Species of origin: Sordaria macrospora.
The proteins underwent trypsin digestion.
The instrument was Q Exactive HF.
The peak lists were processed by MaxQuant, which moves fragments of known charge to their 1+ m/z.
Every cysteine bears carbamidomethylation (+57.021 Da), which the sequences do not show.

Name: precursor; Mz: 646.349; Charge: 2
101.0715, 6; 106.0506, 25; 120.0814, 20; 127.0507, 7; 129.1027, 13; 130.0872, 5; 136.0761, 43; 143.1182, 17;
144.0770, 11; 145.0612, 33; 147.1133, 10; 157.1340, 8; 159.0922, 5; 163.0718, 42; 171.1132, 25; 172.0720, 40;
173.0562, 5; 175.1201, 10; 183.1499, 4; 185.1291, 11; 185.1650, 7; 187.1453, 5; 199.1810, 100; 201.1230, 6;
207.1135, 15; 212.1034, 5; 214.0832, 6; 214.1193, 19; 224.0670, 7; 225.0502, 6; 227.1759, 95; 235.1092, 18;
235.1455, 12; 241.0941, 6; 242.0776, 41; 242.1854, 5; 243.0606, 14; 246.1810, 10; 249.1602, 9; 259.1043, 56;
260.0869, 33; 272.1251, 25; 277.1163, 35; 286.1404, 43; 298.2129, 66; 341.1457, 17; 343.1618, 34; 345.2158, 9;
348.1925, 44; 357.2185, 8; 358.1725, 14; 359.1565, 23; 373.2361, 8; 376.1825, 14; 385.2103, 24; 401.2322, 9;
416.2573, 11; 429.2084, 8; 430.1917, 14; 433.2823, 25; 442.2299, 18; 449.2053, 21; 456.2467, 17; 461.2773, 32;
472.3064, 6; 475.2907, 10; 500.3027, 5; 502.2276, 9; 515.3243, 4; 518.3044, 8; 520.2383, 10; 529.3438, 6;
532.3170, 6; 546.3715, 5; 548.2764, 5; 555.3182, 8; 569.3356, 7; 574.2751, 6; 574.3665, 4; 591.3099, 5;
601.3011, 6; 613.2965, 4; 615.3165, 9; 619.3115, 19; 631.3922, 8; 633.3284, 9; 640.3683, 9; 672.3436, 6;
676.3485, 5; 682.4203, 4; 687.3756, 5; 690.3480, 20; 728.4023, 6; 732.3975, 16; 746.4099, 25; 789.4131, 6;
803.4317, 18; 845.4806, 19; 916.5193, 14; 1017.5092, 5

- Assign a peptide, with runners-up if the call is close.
  1) LLAYLGDVAVNGS: 99%

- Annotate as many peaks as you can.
  199.18 -> a2, 227.18 -> b2, 298.21 -> b3, 259.10 -> y3-H2O, 348.19 -> internal LAY, 136.08 -> imm(Y), 286.14 -> internal LGD, 163.07 -> y2, 172.07 -> internal NG, 277.12 -> y3, 343.16 -> internal GDVA, 145.06 -> y2-H2O, 260.09 -> y3-NH3, 461.28 -> b4, 171.11 -> internal LG, 106.05 -> y1, 272.13 -> internal GDV, 746.41 -> b7, 433.28 -> a4, 385.21 -> internal LGDV, 359.16 -> y4-NH3, 449.21 -> internal YLGD, 845.48 -> b8, 214.12 -> internal VN, 235.11 -> internal AY, 143.12 -> internal LG-CO, 207.11 -> internal AY-CO, 358.17 -> y4-H2O, 430.19 -> y5-NH3, 376.18 -> y4, 916.52 -> b9, 144.08 -> internal NG-CO, 185.13 -> internal LA, 429.21 -> y5-H2O, 157.13 -> internal LA-CO, 631.39 -> b6, 728.40 -> b7-H2O, 173.06 -> internal GD, 574.37 -> b5